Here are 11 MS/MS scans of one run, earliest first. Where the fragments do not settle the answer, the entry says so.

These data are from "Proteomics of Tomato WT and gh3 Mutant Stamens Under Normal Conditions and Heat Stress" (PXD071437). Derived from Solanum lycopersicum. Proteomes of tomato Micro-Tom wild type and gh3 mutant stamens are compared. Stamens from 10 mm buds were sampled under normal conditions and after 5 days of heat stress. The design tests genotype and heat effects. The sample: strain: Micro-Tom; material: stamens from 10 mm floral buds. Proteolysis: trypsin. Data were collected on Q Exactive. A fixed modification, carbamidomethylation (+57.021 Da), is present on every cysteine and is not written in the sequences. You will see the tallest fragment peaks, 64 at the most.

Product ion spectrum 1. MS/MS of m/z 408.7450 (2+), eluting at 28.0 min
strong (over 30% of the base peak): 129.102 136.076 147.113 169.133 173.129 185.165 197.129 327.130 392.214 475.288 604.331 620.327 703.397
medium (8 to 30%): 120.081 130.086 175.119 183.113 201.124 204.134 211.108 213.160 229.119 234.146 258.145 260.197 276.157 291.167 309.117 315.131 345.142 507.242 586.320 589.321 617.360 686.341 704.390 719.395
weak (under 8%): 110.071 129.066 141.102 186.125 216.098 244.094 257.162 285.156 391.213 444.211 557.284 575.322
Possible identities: {"IVESQIK": "fairly confident, 90%"}
Modified residues: none; Explained intensity: 42%; Species: Solanum lycopersicum
Fragment ions: 129.102 is y1-H2O, 130.086 is y1-NH3, 147.113 is y1, 185.165 is a2, 213.160 is b2, 260.197 is y2, 327.130 is internal ESQ-H2O, 345.142 is internal ESQ, 444.211 is internal VESQ, 475.288 is y4, 586.320 is y5-H2O, 604.331 is y5, 703.397 is y6

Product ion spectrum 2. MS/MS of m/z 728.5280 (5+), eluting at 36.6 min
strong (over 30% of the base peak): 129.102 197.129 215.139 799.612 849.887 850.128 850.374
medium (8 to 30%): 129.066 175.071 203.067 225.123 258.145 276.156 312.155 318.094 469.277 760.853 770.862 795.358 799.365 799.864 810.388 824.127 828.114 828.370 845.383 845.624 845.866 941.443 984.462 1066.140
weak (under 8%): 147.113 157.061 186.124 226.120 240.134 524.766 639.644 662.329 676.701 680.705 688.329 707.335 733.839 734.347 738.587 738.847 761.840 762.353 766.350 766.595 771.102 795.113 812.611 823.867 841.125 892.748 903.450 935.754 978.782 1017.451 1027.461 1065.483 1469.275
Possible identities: no peptide assigned

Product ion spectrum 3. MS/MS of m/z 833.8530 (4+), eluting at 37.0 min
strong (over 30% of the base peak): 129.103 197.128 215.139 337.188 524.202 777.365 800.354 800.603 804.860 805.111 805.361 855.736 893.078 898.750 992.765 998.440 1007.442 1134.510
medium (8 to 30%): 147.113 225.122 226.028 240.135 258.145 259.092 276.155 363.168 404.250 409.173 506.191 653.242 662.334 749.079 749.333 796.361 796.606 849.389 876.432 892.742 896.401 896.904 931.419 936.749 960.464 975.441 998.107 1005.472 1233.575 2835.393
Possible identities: no peptide assigned

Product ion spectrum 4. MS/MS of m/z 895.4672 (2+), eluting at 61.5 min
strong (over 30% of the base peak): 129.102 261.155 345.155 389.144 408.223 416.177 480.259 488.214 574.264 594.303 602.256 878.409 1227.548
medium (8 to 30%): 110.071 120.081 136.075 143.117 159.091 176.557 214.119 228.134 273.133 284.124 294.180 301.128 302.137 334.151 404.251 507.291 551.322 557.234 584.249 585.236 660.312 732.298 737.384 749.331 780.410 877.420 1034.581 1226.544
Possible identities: none found

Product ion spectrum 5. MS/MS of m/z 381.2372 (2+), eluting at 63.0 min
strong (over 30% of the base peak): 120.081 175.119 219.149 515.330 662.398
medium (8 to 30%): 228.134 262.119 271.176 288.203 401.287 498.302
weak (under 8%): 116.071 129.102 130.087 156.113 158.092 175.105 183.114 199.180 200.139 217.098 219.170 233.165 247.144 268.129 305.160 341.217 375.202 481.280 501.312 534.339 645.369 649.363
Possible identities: unidentified

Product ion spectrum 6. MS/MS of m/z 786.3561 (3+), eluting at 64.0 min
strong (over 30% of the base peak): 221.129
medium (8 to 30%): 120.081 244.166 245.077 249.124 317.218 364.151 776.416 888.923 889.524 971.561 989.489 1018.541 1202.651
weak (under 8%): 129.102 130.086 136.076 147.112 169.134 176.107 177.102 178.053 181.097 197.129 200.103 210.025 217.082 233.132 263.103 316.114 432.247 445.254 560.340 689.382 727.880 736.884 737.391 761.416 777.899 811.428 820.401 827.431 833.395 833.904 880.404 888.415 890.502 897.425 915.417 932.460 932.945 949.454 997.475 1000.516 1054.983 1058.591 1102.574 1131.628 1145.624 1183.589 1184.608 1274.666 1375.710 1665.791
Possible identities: unidentified

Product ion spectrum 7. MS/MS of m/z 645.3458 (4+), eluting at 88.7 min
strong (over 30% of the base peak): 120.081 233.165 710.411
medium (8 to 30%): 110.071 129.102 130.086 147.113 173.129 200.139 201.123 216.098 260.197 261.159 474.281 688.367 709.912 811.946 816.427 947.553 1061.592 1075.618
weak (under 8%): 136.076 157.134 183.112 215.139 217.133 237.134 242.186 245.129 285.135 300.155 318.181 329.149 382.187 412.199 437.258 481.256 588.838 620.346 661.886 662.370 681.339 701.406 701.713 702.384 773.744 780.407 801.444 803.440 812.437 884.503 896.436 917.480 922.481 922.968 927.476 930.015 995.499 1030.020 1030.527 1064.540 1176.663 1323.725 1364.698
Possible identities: no peptide assigned

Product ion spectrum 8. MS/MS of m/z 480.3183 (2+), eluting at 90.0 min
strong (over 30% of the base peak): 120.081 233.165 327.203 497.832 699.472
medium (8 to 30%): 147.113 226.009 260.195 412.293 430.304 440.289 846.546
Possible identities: {"IFGVIGILK": "fairly confident, 95%"}
Modified residues: none; Explained intensity: 80%
Fragment ions: 120.081 is imm(F), 147.113 is y1, 233.165 is a2, 260.195 is y2, 327.203 is internal GVIG, 412.293 is y4-H2O, 430.304 is y4, 699.472 is y7, 846.546 is y8

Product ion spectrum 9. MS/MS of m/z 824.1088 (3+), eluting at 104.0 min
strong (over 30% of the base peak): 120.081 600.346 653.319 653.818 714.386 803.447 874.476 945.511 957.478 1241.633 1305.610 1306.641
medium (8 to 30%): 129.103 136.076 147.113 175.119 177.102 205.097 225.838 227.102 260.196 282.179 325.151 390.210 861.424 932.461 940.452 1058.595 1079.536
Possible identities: {"VICIDNEIPSSAIIAAGSNWVLK": "fairly confident, 90%"}
Modified residues: only the fixed ones; Explained intensity: 34%; Species: Solanum lycopersicum
Fragment ions: 129.103 is y1-H2O, 147.113 is y1, 260.196 is y2, 803.447 is y7, 874.476 is y8, 940.452 is b8-NH3, 945.511 is y9, 957.478 is b8, 1058.595 is y10

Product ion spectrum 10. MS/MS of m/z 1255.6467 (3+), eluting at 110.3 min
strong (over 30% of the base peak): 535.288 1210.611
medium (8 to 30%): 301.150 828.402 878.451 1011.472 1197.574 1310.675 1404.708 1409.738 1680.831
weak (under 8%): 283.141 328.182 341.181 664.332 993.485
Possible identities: no reliable match

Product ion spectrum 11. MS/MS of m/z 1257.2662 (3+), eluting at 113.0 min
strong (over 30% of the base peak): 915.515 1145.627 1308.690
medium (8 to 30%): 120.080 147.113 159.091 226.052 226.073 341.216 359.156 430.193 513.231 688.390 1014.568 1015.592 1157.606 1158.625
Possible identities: no confident match